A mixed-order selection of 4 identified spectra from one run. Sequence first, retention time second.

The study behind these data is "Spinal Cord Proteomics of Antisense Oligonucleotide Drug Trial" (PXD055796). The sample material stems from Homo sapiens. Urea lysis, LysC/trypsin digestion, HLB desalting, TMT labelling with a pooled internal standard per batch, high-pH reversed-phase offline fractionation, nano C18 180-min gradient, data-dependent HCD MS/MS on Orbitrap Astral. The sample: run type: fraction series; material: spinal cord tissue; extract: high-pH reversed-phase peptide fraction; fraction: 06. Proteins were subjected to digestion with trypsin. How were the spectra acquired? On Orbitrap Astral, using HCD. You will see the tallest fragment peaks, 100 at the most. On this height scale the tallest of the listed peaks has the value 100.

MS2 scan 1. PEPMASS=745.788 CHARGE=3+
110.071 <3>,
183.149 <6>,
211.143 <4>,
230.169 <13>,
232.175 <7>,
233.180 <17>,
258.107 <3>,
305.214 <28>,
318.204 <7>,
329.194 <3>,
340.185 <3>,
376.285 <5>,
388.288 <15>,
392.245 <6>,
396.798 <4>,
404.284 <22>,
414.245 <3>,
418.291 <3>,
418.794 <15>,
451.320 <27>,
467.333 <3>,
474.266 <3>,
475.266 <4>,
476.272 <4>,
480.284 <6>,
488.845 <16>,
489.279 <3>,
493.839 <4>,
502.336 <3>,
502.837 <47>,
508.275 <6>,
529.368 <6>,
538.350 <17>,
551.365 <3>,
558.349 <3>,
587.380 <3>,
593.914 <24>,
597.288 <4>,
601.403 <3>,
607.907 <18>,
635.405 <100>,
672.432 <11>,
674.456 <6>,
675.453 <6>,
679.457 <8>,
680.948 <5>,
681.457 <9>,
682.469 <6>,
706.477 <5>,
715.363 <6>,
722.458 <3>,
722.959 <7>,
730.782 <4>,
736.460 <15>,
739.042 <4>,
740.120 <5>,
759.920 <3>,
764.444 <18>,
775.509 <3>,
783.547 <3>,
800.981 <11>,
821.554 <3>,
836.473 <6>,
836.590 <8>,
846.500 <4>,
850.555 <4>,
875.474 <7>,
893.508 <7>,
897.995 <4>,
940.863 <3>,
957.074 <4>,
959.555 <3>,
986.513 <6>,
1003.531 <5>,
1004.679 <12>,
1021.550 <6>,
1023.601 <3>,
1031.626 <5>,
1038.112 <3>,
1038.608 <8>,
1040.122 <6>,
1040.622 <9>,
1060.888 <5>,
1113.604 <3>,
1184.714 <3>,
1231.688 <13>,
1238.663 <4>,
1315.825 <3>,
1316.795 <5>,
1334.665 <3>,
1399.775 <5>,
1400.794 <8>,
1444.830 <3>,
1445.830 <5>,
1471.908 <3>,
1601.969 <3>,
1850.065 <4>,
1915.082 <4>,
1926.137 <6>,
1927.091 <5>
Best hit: [TMTpro]-VK[TMTpro]PAPIEQEPSK[TMTpro]
Chance of being right: 0.99
Alternative assignments: none found
Peak identities: 635.405 y3, 502.837 b4++, 305.214 cleaved tag, 451.320 y1, 404.284 b1, 764.444 y4, 607.907 b6++, 538.350 y2, 418.794 b2++, 736.460 b8++, 1231.688 y8, 1004.679 b4, 800.981 b9++, 672.432 b7++, 836.590 b2, 318.204 y3++, 875.474 y5-NH3, 508.275 int. PAPIE, 183.149 int. PI-CO, 1021.550 y6, 376.285 a1, 740.120 precursor-NH3+++, 1399.775 y10, 1003.531 y6-H2O, 597.288 int. PIEQE, 211.143 int. PI, 493.839 b4-H2O++, 551.365 b5++, 340.185 int. PIE, 1471.908 b8, 601.403 int. K[TMTpro]PA, 258.107 int. EQ
tR = 4.1 min

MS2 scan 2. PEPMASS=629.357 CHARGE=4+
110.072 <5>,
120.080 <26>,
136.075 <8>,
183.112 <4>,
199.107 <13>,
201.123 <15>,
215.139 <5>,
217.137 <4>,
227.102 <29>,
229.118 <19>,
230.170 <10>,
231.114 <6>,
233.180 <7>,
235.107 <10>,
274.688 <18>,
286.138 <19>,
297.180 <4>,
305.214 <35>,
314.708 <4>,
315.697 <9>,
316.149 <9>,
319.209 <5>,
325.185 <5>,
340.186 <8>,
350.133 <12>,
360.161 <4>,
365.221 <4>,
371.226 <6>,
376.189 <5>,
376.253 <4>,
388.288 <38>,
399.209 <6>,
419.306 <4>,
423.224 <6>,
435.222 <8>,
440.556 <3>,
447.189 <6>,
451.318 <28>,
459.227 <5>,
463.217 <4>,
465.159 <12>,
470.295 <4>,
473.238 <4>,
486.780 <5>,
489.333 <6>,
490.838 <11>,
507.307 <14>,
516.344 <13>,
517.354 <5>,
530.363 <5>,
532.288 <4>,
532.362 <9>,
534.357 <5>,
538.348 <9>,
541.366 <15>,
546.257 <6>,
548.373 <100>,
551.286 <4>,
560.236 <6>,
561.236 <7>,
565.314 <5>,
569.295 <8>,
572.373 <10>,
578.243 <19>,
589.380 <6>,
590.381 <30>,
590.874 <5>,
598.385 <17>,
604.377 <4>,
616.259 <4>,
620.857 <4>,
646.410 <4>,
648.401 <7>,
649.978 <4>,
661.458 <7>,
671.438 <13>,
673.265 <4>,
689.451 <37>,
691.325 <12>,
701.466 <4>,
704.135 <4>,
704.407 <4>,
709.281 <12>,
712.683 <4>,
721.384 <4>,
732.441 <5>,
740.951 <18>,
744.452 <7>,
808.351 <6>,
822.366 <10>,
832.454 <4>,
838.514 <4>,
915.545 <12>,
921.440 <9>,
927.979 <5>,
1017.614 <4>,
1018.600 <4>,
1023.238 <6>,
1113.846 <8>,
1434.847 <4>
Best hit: IDFSDIMVLGDINTK[TMTpro]PK[TMTpro]
Chance of being right: 0.99
Alternative assignments: none found
Peak identities: 548.373 y2, 305.214 cleaved tag, 451.318 y1, 120.080 immonium F, 578.243 b5, 229.118 b2, 286.138 int. LGD, 274.688 y2++, 740.951 y8++, 598.385 y5++, 541.366 y4++, 201.123 a2, 465.159 int. DFSD, 350.133 int. DFS, 691.325 b6, 490.838 y3++, 822.366 b7, 532.362 y4-H2O++, 316.149 int. SDI, 921.440 b8, 435.222 a4, 648.401 int. NTK[TMTpro], 560.236 b5-H2O, 447.189 int. SDIM, 589.380 y5-H2O++, 459.227 int. DIMV, 376.189 b3, 732.441 y8-NH3++, 530.363 y2-H2O, 463.217 b4, 838.514 y10-NH3++, 360.161 int. DIM, 1017.614 y13-H2O++, 646.410 y6-NH3++
tR = 13.6 min

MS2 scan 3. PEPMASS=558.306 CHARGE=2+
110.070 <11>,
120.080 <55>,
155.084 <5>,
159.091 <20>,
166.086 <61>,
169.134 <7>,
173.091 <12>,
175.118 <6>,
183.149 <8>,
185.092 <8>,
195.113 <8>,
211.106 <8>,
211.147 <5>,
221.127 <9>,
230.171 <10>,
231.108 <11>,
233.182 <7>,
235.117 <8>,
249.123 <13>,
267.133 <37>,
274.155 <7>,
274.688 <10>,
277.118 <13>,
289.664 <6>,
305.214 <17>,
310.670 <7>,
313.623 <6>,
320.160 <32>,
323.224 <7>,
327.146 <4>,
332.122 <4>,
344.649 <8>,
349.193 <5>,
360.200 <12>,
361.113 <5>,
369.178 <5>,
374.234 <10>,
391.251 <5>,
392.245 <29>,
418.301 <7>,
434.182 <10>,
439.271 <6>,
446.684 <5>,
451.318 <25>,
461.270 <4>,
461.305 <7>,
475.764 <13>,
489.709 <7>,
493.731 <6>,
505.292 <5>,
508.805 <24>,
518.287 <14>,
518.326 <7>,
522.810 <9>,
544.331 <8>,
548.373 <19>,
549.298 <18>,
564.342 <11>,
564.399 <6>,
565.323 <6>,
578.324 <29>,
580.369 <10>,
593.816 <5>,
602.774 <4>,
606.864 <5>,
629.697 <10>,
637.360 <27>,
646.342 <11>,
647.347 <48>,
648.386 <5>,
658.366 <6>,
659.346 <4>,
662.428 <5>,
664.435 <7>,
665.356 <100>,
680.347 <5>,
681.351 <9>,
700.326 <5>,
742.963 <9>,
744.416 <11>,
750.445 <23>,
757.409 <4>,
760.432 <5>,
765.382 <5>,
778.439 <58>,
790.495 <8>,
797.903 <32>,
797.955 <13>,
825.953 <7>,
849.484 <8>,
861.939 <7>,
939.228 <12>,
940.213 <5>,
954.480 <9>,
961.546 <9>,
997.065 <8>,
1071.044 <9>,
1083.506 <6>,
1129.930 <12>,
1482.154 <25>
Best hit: [TMTpro]-SWSLATF
Chance of being right: 0.99
Alternative assignments: none found
Peak identities: 665.356 b3, 166.086 y1, 778.439 b4, 120.080 immonium F, 647.347 b3-H2O, 267.133 y2, 320.160 y3-H2O, 578.324 b2, 392.245 b1, 637.360 a3, 750.445 a4, 159.091 immonium W, 549.298 precursor-H2O++, 305.214 cleaved tag, 249.123 y2-H2O, 173.091 int. AT, 849.484 b5, 760.432 b4-H2O
tR = 12.8 min

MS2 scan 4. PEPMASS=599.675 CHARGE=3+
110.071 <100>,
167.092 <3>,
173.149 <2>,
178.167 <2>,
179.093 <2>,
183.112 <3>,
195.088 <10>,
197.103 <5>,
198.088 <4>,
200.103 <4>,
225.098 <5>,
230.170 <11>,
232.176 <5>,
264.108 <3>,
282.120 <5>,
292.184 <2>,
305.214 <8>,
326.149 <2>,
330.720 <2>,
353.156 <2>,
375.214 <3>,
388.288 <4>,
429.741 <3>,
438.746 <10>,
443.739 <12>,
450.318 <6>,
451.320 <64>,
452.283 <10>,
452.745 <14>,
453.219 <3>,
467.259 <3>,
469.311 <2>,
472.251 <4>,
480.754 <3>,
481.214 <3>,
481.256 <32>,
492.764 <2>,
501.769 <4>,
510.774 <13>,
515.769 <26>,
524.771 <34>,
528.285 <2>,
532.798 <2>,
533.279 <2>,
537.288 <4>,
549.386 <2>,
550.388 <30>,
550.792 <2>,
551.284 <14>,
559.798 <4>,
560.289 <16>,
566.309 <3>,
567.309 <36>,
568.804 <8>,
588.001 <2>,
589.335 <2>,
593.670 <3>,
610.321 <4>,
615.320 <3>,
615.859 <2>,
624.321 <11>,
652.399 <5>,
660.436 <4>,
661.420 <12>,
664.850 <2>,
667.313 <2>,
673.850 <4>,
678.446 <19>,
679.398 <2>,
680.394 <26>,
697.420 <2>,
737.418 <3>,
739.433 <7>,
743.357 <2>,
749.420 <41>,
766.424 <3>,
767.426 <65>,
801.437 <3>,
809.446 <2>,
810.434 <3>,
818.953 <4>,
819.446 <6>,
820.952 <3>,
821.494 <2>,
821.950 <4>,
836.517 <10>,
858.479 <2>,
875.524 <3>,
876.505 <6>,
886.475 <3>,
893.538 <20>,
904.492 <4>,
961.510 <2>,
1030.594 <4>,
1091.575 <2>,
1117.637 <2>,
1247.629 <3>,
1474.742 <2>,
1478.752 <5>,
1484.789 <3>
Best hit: [TMTpro]-FDLSHGSAQVK[TMTpro]
Chance of being right: 0.99
Alternative assignments: none found
Peak identities: 110.071 immonium H, 767.426 b4, 451.320 y1, 749.420 b4-H2O, 567.309 b2, 524.771 b7++, 481.256 b6++, 550.388 y2, 515.769 b7-H2O++, 680.394 b3, 893.538 y6, 678.446 y3, 560.289 b8++, 452.745 b5++, 551.284 b8-H2O++, 661.420 y3-NH3, 443.739 b5-H2O++, 624.321 b9++, 195.088 int. HG, 836.517 y5, 452.283 b1, 305.214 cleaved tag, 739.433 a4, 876.505 y6-NH3, 652.399 a3, 197.103 int. SH-CO, 225.098 int. SH, 282.120 int. SHG, 904.492 b5, 200.103 int. AQ, 1030.594 y7, 472.251 b6-H2O++, 660.436 y3-H2O, 673.850 b10++, 615.320 b9-H2O++, 167.092 int. HG-CO, 875.524 y6-H2O, 593.670 precursor-H2O+++, 264.108 int. SHG-H2O, 1247.629 b9, 886.475 b5-H2O, 664.850 b10-H2O++, 1117.637 y8, 353.156 int. HGSA, 615.859 y9++, 961.510 b6
tR = 4.6 min